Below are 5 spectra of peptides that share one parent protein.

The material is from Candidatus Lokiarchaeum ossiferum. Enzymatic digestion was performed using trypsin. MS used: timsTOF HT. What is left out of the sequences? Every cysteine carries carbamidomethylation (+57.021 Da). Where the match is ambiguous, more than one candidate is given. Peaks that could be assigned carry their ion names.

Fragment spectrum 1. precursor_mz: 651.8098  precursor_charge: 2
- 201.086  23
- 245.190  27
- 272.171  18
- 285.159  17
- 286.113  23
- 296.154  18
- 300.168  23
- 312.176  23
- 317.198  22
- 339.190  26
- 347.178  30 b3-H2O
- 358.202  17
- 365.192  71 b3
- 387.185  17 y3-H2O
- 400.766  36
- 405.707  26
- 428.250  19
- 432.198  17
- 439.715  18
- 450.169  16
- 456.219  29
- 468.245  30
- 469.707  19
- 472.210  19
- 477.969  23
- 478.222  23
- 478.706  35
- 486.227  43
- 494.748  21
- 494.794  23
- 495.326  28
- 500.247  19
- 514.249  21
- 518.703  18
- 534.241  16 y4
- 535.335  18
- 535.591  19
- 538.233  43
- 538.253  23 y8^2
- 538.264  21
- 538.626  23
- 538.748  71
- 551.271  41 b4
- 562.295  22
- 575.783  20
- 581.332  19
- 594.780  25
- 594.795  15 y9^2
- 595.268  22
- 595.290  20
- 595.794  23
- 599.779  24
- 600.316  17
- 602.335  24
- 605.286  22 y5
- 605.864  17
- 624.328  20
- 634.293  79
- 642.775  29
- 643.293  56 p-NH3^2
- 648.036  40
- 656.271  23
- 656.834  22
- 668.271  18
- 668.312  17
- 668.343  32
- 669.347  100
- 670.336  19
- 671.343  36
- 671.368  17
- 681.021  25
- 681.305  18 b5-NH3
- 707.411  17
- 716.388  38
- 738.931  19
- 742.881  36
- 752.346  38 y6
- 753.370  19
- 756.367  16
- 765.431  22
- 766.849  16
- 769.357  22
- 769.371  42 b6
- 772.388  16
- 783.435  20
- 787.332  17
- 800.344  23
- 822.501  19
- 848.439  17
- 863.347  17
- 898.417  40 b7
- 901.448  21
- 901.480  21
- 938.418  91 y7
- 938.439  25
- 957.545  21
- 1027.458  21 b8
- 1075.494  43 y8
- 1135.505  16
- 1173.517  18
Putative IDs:
1. NIHWFAEEEK, 0.99

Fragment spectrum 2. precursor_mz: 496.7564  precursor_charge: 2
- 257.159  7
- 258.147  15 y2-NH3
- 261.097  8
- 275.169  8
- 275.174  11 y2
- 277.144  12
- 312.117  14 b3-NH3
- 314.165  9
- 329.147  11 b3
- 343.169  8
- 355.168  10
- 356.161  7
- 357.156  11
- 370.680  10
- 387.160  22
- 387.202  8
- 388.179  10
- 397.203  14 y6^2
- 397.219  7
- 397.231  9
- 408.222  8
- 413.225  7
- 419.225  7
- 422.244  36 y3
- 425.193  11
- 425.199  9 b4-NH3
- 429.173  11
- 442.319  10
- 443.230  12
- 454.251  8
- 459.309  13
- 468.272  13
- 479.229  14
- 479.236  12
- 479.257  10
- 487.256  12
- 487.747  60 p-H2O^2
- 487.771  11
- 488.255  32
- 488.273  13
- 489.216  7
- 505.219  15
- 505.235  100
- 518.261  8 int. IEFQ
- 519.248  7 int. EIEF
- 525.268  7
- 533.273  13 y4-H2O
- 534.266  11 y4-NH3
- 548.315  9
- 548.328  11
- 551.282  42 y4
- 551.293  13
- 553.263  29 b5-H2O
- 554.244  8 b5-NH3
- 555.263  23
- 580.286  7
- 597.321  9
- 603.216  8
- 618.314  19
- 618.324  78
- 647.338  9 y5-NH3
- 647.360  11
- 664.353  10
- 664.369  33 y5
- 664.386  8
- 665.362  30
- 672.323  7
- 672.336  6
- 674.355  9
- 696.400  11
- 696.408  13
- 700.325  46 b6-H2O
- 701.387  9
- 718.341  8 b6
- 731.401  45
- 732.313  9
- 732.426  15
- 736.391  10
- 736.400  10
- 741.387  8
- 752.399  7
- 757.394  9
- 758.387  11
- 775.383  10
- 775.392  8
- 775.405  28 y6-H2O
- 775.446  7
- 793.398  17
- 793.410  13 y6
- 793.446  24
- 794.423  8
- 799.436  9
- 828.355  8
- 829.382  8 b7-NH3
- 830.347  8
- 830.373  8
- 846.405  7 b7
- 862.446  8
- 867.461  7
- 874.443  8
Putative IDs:
1. QAEIEFQK, 0.99

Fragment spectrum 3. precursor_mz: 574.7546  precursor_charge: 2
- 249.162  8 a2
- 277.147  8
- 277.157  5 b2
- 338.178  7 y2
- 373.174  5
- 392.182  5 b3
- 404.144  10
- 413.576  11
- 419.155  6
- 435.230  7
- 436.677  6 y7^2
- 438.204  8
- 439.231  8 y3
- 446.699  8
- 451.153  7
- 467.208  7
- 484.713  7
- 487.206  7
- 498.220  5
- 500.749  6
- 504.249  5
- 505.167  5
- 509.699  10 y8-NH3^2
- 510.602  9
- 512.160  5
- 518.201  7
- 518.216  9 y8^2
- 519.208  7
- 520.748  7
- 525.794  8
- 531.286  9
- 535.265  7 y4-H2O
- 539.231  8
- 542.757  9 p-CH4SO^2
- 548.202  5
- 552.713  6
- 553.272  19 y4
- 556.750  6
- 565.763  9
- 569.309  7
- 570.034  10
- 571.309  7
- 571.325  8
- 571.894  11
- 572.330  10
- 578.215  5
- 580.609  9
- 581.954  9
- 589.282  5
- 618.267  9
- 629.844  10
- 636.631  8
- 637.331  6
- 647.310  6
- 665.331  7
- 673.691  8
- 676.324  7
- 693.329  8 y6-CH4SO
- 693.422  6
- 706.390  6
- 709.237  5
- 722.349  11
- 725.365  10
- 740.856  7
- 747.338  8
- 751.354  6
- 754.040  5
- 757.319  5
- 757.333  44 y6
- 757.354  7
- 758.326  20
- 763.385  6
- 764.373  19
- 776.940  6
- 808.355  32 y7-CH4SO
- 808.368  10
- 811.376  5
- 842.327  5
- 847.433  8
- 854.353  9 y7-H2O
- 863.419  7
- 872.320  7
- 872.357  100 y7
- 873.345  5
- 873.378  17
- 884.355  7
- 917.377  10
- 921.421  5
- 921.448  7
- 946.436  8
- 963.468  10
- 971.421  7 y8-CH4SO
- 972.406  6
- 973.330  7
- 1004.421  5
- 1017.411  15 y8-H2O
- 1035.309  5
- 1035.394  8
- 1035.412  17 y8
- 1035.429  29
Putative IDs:
1. LYDGM(ox)NTYR, 0.99

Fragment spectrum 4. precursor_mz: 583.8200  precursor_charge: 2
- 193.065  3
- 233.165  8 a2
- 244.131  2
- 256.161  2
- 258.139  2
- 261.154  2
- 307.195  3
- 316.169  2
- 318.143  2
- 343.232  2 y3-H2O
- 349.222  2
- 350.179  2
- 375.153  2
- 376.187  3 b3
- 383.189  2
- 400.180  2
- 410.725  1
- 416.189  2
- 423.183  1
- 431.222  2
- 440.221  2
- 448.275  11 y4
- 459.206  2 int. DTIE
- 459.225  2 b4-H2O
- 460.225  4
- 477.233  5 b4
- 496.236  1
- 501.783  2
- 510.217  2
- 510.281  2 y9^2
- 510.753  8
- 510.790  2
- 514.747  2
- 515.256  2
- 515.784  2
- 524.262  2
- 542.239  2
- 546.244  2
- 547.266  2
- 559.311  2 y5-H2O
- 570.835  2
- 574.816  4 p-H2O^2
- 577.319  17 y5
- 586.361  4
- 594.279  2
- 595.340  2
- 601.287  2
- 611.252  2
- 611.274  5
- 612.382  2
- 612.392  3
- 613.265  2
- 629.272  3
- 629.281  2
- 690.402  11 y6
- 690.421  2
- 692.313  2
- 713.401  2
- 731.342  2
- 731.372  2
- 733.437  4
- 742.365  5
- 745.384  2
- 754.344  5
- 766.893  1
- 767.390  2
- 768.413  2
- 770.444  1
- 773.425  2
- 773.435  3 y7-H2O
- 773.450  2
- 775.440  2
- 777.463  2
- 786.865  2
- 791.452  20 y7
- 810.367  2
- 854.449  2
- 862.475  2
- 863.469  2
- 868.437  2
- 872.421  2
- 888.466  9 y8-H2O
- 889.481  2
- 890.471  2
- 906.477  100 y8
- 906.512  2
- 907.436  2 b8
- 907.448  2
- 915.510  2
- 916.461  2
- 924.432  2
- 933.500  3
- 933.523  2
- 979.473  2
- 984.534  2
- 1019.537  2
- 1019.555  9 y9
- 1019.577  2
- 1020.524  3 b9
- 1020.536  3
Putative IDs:
1. FIDTIESTIK, 0.99

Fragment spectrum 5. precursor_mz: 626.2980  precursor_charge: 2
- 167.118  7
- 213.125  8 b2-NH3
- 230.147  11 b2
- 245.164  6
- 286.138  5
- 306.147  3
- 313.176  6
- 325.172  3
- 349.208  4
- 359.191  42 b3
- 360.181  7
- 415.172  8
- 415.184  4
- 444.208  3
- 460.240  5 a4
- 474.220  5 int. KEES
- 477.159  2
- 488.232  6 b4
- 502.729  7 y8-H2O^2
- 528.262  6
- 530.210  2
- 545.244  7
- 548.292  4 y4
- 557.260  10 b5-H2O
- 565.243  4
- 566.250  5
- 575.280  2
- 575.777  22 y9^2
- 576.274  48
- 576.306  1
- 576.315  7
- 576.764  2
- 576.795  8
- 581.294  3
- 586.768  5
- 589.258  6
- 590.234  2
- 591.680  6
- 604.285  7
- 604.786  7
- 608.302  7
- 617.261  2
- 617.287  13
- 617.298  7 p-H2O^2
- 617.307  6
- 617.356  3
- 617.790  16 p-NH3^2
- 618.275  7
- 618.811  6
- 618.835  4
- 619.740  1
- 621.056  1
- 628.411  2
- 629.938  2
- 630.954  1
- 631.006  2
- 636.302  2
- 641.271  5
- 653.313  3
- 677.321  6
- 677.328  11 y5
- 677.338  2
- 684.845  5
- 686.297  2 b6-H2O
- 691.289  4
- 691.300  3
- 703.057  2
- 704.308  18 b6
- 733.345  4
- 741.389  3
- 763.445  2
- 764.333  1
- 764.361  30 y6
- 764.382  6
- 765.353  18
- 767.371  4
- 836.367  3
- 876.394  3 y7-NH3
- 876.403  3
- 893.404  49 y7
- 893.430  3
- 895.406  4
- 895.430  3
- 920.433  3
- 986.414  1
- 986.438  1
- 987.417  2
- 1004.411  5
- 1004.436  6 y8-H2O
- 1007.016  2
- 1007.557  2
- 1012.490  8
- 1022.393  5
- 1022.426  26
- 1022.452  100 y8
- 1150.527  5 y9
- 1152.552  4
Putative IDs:
1. TKEESEMLER, 0.99

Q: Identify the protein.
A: Tetratricopeptide repeat protein (NEF87_004034, A0ABY6HYW2).